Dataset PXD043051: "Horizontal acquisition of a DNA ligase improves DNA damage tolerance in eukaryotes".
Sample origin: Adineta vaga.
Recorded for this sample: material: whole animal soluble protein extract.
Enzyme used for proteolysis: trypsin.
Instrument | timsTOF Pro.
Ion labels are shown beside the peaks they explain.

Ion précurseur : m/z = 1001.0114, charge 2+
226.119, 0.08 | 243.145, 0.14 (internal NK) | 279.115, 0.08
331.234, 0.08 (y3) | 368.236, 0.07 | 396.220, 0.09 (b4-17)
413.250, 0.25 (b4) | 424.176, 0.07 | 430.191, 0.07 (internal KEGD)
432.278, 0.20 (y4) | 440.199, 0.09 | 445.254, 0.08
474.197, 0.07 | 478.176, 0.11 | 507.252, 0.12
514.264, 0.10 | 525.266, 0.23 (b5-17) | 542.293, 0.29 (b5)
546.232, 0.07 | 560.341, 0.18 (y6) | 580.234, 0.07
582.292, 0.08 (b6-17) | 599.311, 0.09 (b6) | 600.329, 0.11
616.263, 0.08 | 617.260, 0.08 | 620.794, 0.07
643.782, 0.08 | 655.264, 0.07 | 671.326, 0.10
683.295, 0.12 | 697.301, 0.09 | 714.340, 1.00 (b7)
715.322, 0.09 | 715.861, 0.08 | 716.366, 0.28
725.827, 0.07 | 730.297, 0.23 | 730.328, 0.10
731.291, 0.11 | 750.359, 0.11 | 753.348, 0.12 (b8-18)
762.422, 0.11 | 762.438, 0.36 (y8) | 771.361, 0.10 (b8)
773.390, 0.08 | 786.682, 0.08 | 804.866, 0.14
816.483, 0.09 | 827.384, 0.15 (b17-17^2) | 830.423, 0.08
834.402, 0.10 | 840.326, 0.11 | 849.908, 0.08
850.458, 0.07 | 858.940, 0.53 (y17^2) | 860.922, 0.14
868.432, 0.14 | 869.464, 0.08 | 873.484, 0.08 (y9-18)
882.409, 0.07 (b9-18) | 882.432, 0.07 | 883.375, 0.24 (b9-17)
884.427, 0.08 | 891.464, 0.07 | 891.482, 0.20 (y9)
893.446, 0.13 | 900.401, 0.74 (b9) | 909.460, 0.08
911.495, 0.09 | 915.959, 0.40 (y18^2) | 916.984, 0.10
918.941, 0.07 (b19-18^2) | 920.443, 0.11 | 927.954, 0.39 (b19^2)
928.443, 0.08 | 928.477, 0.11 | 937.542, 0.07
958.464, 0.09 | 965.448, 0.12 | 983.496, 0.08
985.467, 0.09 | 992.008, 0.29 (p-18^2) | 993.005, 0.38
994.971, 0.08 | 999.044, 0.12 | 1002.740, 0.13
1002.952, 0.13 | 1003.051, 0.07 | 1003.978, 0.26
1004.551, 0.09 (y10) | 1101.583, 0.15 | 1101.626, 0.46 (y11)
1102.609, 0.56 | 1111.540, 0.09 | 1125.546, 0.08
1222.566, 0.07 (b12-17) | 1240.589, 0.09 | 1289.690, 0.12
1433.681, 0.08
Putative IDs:
* AVNKEGDGEPLETTGATLAK (prob. 99%)
Formula: C84H141N23O33; Calculated monoisotopic mass: 2000.0062 Da; Explained intensity: 47%; Neutral mass: 2000.008 Da